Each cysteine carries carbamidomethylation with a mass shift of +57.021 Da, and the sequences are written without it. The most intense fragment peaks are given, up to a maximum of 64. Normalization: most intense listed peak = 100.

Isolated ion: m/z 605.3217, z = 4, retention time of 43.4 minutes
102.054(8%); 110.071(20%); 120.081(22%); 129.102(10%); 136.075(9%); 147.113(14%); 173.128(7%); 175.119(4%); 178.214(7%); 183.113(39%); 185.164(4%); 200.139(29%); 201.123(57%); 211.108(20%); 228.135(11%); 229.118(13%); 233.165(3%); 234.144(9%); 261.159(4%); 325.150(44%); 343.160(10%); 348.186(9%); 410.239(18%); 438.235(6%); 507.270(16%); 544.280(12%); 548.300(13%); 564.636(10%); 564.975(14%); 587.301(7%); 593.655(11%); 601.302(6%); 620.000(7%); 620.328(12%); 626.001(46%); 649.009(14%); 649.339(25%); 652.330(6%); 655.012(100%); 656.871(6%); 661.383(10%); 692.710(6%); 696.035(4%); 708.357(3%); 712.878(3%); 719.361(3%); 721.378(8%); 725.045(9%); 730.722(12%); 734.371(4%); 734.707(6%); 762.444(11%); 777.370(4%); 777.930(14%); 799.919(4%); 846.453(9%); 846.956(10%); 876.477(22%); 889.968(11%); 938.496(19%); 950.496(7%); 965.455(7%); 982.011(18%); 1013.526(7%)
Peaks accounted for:
147.113,y1 +K
234.144,y2 +S
348.186,y3 +N
548.300,y5 +SI
661.383,y6 +I
762.444,y7 +T
876.477,y8 +N
1013.526,y9 +H
507.270,y9^2+
656.871,y12^2+ +SVL
721.378,y13^2+ +E
777.930,y14^2+ +L
846.453,y15^2+ +H
564.636,y15^3+
889.968,y16^2+ +S
593.655,y16^3+
938.496,y17^2+ +P
626.001,y17^3+
982.011,y18^2+ +S
655.012,y18^3+
692.710,y19^3+ +I
730.722,y20^3+ +N
229.118,b2 +EV
343.160,b3 +N
129.102,y1-18
712.878,y13-17^2+
211.108,b2-18
325.150,b3-18
102.054,a1
201.123,a2
200.139,internal NI-28
228.135,internal NI
110.071,H immonium
564.975,y15^3+ iso1
846.956,y15^2+ iso1
Shortlist:
- EVNISPSHLESVLHNTISINSK | confident, 99%
Modifications: none
Calculated mass: 2417.2551 Da
Precursor error: +1.1 ppm
Explained intensity: 71%
Cleavages seen: 17 of 21
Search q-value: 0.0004
Order not fixed by the main ion series: E1-V2, S11-L13, S18-I19

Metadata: Recorded for this sample: run type: standard; material: synthetic tryptic peptide pool. For these measurements the instrument was Orbitrap Fusion ETD and fragmentation was done by HCD. No biological sample was used; the peptides were synthesised.